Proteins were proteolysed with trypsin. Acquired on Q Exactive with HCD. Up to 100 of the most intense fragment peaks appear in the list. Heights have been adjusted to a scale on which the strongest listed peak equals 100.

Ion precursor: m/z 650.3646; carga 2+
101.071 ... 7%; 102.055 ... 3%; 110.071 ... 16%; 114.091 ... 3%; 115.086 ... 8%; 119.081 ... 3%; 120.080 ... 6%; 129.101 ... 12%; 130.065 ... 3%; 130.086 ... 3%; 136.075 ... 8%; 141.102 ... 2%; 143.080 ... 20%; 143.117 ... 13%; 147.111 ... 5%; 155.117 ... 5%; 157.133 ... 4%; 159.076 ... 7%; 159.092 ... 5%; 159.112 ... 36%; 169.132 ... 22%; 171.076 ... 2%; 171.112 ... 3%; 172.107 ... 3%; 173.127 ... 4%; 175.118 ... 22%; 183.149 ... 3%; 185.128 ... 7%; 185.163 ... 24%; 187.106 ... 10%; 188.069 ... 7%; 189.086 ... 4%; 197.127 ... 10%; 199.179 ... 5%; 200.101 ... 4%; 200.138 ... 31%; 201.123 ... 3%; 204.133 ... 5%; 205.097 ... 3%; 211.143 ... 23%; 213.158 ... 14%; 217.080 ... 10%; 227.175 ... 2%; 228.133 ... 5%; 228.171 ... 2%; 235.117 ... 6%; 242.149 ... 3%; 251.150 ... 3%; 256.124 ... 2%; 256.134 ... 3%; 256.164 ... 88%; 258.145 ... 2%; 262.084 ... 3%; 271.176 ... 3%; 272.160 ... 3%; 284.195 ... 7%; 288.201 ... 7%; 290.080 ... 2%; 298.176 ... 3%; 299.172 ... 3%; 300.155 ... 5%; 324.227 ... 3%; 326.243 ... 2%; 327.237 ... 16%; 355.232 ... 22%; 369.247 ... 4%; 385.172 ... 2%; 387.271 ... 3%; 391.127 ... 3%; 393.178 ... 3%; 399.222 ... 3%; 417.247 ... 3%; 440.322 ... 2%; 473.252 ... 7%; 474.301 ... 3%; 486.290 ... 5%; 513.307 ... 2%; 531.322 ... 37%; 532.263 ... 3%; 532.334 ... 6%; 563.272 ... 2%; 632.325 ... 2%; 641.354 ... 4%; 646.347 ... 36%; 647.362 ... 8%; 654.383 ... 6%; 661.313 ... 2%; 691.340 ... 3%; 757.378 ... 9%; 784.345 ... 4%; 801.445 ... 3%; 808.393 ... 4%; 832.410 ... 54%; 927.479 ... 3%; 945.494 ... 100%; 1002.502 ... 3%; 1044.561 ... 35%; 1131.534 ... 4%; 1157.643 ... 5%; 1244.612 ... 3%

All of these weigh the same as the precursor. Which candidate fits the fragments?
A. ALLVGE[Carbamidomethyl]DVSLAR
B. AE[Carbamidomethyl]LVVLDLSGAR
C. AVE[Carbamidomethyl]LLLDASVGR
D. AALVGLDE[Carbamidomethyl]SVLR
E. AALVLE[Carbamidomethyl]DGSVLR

AALVLE[Carbamidomethyl]DGSVLR, choice E. How many b and y ions does each candidate match? 3 for A, 1 for B, 2 for C, 11 for D and 15 for E.

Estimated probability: 90%
Peak labels:
mz,ion
115.086,a2
143.080,b2
157.133,int(AL-CO)
159.112,int(SV-CO)
175.118,y1
185.128,int(AL)
185.163,int(LV-CO)
187.106,int(SV)
213.158,int(LV)
228.171,a3
256.164,b3
271.176,y2-NH3
272.160,int(LE[Carbamidomethyl]-CO)
284.195,int(ALV)
288.201,y2
300.155,int(LE[Carbamidomethyl])
326.243,int(LVL)
327.237,a4
355.232,b4
387.271,y3
399.222,int(VLE[Carbamidomethyl])
473.252,y8^2
474.301,y4
513.307,y5-H2O
531.322,y5
641.354,precursor-H2O^2
646.347,y6
654.383,b6
832.410,y7
927.479,y8-H2O
945.494,y8
1044.561,y9
1157.643,y10